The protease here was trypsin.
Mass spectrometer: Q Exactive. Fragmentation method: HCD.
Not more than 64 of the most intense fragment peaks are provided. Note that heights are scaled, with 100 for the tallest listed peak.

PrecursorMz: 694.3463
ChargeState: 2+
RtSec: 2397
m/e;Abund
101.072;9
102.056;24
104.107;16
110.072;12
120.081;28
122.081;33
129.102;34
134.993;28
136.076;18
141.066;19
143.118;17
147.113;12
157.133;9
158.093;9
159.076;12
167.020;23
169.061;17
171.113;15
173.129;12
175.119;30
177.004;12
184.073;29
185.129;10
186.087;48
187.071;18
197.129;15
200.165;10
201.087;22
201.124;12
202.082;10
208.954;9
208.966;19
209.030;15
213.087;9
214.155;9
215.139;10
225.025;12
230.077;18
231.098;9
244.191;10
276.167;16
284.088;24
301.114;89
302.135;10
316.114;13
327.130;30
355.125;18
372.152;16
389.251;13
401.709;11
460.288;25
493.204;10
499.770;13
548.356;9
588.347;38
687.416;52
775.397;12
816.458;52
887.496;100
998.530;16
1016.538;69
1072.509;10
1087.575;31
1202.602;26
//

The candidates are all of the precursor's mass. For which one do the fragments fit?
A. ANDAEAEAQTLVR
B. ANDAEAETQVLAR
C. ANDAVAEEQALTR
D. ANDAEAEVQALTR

Answer: D, ANDAEAEVQALTR. The number of matched b and y ions is 10 for A, 10 for B, 11 for C and 14 for D.

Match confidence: 0.99
Fragment assignments: 175.12 (y1 +R), 276.17 (y2 +T), 389.25 (y3 +L), 460.29 (y4 +A), 588.35 (y5 +Q), 687.42 (y6 +V), 816.46 (y7 +E), 887.50 (y8 +A), 1016.54 (y9 +E), 1087.58 (y10 +A), 1202.60 (y11 +D), 186.09 (b2 +AN), 301.11 (b3 +D), 372.15 (b4 +A), 998.53 (y9-H2O), 499.77 (y9-H2O^2), 169.06 (b2-NH3), 284.09 (b3-NH3), 355.13 (b4-NH3), 158.09 (a2), 157.13 (internal AL-CO), 159.08 (internal DA-CO), 185.13 (internal AL), 187.07 (internal DA), 197.13 (internal LT-H2O), 201.09 (internal AE), 202.08 (internal ND-CO), 215.14 (internal LT), 230.08 (internal ND), 316.11 (internal DAE), 101.07 (Q immonium), 102.06 (E immonium)